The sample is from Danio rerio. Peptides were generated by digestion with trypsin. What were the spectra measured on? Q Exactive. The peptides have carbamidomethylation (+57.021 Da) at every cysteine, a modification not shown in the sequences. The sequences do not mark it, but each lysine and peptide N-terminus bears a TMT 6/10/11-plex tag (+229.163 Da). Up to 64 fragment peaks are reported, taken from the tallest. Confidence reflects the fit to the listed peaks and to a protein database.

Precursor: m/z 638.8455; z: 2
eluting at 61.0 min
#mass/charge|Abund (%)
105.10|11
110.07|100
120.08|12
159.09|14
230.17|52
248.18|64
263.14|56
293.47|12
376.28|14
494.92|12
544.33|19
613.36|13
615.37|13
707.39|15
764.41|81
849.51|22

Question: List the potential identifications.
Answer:
  LNSYGIHPF, probability 0.98

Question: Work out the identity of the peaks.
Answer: 263.14 is y2 +PF | 544.33 is b3 +LNS | 707.39 is b4 +Y | 764.41 is b5 +G | 110.07 is immonium H | 120.08 is immonium F | 230.17 is intact tag